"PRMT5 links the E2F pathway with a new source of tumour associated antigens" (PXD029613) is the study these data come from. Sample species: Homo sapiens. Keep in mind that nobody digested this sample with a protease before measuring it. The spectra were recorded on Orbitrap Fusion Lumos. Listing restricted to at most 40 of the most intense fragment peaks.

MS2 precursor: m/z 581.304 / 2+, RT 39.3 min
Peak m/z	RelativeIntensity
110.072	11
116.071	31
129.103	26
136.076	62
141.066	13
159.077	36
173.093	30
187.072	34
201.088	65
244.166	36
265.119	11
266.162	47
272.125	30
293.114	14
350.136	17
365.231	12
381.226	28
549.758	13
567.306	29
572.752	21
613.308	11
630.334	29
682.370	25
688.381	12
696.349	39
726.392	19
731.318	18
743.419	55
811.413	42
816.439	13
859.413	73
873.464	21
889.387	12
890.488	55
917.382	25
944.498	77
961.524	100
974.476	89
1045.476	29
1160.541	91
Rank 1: AEAFLRQQQA, 99%
Mods: none; Formula: C50H80N16O16; Calculated mass: 1160.5938 Da; Share of listed intensity explained: 37%; Cleavages seen: 7 of 9; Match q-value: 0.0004; Protein match: Ribosome biogenesis protein BMS1 homolog (BMS1, Q14692); Residues: 676-685; Observed mass: 1160.593 Da
Marked peaks: [(630.334, "y5"), (743.419, "y6 +L"), (890.488, "y7 +F"), (961.524, "y8 +A"), (201.088, "b2 +AE"), (272.125, "b3 +A"), (688.381, "b6 +FLR"), (816.439, "b7 +Q"), (944.498, "b8 +Q"), (613.308, "y5-NH3"), (726.392, "y6-NH3"), (873.464, "y7-NH3"), (173.093, "a2")]